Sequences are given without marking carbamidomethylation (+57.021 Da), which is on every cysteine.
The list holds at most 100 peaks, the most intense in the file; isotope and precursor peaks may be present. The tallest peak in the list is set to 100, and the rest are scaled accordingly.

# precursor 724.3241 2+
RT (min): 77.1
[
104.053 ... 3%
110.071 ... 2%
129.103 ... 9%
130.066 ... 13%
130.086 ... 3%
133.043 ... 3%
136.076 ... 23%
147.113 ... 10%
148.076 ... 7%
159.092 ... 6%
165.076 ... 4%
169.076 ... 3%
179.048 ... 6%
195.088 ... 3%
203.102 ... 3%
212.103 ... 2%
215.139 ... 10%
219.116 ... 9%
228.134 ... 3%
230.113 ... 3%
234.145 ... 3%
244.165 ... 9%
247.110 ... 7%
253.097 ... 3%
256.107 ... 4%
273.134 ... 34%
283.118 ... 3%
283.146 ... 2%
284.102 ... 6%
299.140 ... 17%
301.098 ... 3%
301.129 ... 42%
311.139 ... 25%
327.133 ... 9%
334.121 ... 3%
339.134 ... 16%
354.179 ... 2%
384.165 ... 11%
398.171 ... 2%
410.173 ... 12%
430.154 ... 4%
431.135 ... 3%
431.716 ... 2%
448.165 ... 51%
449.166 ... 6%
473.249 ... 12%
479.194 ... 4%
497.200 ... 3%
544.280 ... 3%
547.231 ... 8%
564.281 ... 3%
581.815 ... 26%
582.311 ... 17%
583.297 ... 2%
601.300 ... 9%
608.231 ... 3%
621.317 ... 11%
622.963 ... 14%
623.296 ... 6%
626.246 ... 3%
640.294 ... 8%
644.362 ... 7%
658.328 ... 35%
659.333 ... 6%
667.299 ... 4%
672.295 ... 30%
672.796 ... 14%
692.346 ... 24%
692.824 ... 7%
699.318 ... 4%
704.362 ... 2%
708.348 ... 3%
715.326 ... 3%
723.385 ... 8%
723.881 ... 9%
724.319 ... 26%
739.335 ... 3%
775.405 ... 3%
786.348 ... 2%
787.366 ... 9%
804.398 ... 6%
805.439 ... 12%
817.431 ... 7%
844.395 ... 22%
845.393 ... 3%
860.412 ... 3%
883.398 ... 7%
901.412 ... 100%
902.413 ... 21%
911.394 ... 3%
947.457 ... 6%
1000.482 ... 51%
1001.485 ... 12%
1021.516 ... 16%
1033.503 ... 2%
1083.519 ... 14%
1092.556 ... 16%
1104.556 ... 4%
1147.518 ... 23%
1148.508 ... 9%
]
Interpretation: NWM(ox)VGGEGGAGGRSP
Estimated probability: 99%
Not ruled out: none close
PTMs: oxidation on M3
Precursor mass error: +1.8 ppm
Matched intensity: 53%
Backbone bonds with an ion: 11 of 14
Protein: Ubiquinol-cytochrome-c reductase complex assembly factor 3 (UQCC3, Q6UW78)
Location: 79-93
Protein's organism: Homo sapiens
Observed mass: 1446.634 Da
Peak identities: imm. M 104.053 | imm. W 159.092 | y2 203.102 | int(M(ox)V-CO) 219.116 | int(M(ox)V) 247.110 | a2 273.134 | b2-H2O 283.118 | b2-NH3 284.102 | b2 301.129 | int(WM(ox)) 334.121 | b3-CH4SO 384.165 | b3-H2O 430.154 | b3-NH3 431.135 | b3 448.165 | b3 13C 449.166 | y5 473.249 | y6 544.280 | b4 547.231 | y7-H2O 583.297 | y7 601.300 | y8 658.328 | y8 13C 659.333 | y14 2+ 667.299 | parent-H2O 2+ 715.326 | parent 2+ 724.319 | y9 787.366 | y10 844.395 | y10 13C 845.393 | y11-H2O 883.398 | y11 901.412 | y11 13C 902.413 | b10-CH4SO 911.394 | y12 1000.482 | y12 13C 1001.485 | y13-CH4SO 1083.519 | y13 1147.518

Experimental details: Organism(s): Homo sapiens. Fragmentation was done with HCD.